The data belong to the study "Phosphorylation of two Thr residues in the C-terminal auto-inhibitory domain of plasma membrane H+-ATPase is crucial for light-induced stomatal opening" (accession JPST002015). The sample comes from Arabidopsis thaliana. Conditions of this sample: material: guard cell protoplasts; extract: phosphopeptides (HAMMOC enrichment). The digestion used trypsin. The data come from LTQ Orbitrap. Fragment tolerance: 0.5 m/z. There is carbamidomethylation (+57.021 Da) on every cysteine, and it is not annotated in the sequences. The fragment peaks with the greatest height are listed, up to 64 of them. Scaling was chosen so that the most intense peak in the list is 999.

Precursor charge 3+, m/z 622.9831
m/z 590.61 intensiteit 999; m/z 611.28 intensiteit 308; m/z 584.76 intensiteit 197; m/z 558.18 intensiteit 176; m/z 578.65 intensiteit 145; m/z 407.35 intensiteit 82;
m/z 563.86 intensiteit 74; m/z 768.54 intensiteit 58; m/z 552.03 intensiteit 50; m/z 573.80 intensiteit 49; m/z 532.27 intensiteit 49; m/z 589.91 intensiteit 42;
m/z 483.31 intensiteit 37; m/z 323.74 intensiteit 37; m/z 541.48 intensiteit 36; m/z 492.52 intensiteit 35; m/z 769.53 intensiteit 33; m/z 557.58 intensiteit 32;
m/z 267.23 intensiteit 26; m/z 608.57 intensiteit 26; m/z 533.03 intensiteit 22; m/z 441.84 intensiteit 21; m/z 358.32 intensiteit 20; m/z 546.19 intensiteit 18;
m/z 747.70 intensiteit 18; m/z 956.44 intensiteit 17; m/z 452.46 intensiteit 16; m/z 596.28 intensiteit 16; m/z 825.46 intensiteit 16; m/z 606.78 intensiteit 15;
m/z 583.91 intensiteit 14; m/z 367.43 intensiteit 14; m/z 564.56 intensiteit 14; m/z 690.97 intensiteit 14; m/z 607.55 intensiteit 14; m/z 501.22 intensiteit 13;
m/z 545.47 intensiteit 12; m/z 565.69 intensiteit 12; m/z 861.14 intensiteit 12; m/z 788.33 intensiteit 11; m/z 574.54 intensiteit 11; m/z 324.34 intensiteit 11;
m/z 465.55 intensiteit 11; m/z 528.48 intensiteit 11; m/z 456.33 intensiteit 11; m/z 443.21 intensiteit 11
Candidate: RHRT[Phospho]LS[Phospho]STPLALVGAK
Certainty: possible, 55%
Runners-up: RHRT[Phospho]LSST[Phospho]PLALVGAK (unlikely, 20%); RHRTLS[Phospho]ST[Phospho]PLALVGAK (unlikely, 10%); RHRT[Phospho]LSS[Phospho]TPLALVGAK (unlikely, 10%)
These differ only in where the modification sits.
Measured neutral mass: 1865.927 Da
Identified fragments, assuming the first: 558.18 (y6), 768.54 (y8), 267.23 (b4-H3PO4^2+), 323.74 (b5-H3PO4^2+), 407.35 (b6-H3PO4^2+), 589.91 (b9-H2O^2+), 590.61 (prec-H3PO4^3+), 769.53 (y8 isotope)